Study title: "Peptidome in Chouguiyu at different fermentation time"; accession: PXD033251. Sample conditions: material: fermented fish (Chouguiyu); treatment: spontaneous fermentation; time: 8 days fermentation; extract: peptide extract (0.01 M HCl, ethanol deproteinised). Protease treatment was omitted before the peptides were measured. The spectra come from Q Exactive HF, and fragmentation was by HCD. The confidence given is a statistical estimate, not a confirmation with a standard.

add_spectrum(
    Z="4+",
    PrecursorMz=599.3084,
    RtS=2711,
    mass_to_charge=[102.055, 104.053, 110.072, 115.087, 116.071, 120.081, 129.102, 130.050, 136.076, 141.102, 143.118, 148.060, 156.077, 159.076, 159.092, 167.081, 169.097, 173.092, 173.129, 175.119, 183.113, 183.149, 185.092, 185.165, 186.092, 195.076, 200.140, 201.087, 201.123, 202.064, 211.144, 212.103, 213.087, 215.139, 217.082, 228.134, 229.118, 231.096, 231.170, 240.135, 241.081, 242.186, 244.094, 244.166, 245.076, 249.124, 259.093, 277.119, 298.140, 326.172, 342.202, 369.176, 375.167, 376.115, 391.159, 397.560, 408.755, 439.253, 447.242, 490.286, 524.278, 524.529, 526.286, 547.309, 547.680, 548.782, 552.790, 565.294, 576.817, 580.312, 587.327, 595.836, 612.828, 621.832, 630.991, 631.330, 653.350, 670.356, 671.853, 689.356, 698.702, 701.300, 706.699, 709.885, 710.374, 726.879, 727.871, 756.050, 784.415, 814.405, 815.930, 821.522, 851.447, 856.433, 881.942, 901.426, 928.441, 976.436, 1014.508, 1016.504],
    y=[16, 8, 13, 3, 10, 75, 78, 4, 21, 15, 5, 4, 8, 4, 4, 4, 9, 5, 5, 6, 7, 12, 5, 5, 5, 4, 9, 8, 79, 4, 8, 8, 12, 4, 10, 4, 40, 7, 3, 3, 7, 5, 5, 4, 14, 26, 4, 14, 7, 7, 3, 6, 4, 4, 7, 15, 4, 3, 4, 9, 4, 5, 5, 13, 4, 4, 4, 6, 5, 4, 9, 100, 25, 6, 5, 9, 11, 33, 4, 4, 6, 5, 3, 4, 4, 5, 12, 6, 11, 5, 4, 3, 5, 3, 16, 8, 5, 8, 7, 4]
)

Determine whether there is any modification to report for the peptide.
No reportable modification.

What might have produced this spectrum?
FENLKGGDDLDPNYVLSSRVR (very strong, 99%)

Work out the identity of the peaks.
595.84	y10²⁺
120.08	Imm-F
249.12	a2
136.08	Imm-Y
102.06	Imm-E
881.94	y16²⁺
397.56	y10³⁺
277.12	b2
547.31	y9²⁺
653.35	y11²⁺
587.33	y5-NH3
631.33	y17³⁺ 13C
490.29	y8²⁺
976.44	b9
326.17	internal LDP
391.16	b3
175.12	y1
630.99	y17³⁺
408.76	y7²⁺
689.36	b6
375.17	internal PNY
709.89	y12²⁺
706.70	y19³⁺

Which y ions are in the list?
y1, y7, y8, y9, y10, y11, y12, y16, y17 and y19.